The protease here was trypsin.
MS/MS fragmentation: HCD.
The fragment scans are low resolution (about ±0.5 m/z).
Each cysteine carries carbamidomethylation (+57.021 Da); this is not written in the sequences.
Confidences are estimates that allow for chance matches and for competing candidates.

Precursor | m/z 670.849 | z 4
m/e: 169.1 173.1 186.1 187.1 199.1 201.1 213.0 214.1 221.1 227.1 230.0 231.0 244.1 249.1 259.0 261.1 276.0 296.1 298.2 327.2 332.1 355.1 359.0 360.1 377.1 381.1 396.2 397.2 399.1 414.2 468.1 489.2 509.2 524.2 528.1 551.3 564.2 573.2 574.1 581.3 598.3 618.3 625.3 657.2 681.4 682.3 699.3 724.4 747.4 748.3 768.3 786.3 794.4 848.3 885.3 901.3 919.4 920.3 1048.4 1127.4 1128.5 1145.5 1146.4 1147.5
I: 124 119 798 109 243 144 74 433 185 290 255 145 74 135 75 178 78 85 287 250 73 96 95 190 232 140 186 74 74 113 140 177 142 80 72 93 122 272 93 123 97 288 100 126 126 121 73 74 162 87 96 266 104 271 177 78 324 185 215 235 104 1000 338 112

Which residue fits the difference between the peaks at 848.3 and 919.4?
Peak-to-peak difference 71.1; matches alanine (A), residue mass 71.0.

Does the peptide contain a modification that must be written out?
No, none to report.

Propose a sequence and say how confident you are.
* NVLSIATITFTQFVPEATEEEVNK 99%

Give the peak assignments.
261.1 y2 | 360.1 y3 | 489.2 y4 | 618.3 y5 | 747.4 y6 | 848.3 y7 | 919.4 y8 | 1048.4 y9 | 1145.5 y10 | 573.2 y10++ | 214.1 b2 | 327.2 b3 | 414.2 b4 | 598.3 b6 | 699.3 b7 | 768.3 b14++ | 244.1 y2-NH3 | 901.3 y8-H2O | 396.2 b4-H2O | 509.2 b5-H2O | 681.4 b7-H2O | 794.4 b8-H2O | 186.1 a2 | 581.3 b6-NH3 or b11++ | 748.3 y6 M+1 | 920.3 y8 M+1 | 1146.4 y10 M+1

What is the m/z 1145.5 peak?
The ion at m/z 1145.5 is y10, corresponding to the last 10 residues (PEATEEEVNK), charge 1+.